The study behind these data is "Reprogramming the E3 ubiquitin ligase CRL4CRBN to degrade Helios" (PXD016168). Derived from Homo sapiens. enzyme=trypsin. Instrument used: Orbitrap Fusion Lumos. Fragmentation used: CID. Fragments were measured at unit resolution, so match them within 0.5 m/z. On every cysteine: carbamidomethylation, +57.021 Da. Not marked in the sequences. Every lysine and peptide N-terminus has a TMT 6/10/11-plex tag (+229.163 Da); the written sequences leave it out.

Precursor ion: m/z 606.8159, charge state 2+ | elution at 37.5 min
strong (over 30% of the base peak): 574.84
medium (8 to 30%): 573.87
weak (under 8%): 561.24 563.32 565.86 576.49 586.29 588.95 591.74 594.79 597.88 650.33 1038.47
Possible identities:
- AFDM[+15.9949]ISQR - very likely, 90%
Molecular formula: C49[13C]4H86N13[15N]O16S; Calculated mass: 1211.6171 Da; Mass error: +0.1 ppm; Share of listed intensity explained: 11%; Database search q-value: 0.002; From protein: PDZ domain-containing protein GIPC1 (GIPC1, O14908); Order taken from the database: A1-D3, M4-Q7
Marked peaks: 563.32 b3; 597.88 p-18^2+; 650.33 y5; 1038.47 b7